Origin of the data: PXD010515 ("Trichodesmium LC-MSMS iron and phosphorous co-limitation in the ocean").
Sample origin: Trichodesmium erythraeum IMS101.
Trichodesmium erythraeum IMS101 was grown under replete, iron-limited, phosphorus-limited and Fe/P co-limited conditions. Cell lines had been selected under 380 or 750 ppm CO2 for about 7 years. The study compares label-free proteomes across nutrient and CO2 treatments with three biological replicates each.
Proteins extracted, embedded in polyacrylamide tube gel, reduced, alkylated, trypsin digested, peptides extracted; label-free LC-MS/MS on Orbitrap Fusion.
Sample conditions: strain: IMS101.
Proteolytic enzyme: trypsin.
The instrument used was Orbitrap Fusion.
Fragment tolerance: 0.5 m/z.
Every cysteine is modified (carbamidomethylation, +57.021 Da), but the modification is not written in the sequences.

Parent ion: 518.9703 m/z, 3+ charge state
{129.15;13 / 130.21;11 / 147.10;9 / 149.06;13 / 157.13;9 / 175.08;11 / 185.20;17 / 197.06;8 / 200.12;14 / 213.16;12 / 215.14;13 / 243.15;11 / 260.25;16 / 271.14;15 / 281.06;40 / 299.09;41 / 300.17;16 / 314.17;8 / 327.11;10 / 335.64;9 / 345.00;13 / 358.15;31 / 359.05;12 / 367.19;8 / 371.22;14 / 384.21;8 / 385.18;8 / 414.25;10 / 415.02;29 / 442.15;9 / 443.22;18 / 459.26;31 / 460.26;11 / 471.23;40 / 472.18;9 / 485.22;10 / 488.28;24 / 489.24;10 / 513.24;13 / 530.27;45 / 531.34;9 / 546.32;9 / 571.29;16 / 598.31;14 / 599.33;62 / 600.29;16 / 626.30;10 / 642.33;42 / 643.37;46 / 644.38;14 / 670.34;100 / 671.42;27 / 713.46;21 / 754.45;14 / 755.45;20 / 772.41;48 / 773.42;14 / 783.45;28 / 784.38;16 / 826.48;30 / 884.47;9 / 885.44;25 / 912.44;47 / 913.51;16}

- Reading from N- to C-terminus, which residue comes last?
  K (lysine).

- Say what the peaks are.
  a1 or y1-18 = 129.15 | y1 = 147.10 | y2-17 = 243.15 | y2 = 260.25 | b6^2+ = 335.64 | b3 = 358.15 | y3-17 = 371.22 | y8^2+ or a4 = 443.22 | y4 = 459.26 | y4 isotope = 460.26 | b4 = 471.23 | b4 isotope = 472.18 | y5 = 530.27 | y5 isotope = 531.34 | a5 = 571.29 | b5 or y11^2+ = 599.33 | y6-17 = 626.30 | a6 = 642.33 | y6 = 643.37 | y6 isotope = 644.38 | b6 = 670.34 | b6 isotope = 671.42 | y7 = 772.41 | y7 isotope = 773.42 | b7 = 783.45 | b7 isotope = 784.38 | y8 = 885.44 | b8 = 912.44 | b8 isotope = 913.51

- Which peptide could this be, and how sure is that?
  RSNLQALEIAAQLK
Chance of being right: 99%

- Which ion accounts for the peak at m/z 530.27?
  It is y5 at m/z 530.27: the last 5 residues (AAQLK), charge 1+.

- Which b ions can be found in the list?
  b3, b4, b6, b7 and b8.

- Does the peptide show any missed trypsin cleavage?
  The chain stayed uncut after R1, which makes 1.